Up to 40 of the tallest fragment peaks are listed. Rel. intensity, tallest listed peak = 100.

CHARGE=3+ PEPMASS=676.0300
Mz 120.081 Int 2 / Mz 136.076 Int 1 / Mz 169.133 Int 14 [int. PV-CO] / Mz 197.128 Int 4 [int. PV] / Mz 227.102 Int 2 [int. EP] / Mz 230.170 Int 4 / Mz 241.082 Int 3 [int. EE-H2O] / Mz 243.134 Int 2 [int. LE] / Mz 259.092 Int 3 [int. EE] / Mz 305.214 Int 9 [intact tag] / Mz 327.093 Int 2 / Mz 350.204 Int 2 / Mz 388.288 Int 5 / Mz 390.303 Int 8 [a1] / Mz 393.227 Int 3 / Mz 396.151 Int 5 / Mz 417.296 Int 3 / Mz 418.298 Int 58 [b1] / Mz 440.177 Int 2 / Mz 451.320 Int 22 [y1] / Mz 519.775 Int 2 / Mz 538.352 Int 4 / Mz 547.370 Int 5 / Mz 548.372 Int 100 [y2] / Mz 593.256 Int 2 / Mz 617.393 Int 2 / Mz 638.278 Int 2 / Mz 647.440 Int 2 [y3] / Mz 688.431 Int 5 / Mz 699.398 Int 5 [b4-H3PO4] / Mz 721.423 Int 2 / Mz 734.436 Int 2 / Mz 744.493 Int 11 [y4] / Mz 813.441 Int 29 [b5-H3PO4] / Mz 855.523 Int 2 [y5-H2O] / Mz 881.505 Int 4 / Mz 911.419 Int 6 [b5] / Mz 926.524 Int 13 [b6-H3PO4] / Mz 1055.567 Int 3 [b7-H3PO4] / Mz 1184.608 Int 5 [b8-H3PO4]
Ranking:
1. [+304.2071]-IPS[+79.9663]DNLEEPVPK[+304.2071] (confident)
Modifications: a TMTpro tag on the N-terminus, phosphorylation on S3 and a TMTpro tag on K12 | Molecular formula: C75[13C]14H147N16[15N]4O30P | Monoisotopic mass: 2025.0681 Da | Source protein: Activity-dependent neuroprotector homeobox protein (Adnp, Q9Z103) | Species: Mus musculus | Observed mass: 2025.068 Da | Order taken from the database: P2-N5, L6-E8

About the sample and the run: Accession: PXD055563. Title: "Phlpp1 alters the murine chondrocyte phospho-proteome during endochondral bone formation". This sample is of Mus musculus origin. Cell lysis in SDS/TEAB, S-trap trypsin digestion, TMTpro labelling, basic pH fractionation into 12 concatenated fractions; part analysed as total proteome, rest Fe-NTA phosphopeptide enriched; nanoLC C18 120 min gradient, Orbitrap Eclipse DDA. Experimental condition: material: chondrocytes; extract: phosphopeptide enriched (Fe-NTA); fraction: 03. The protease used was trypsin.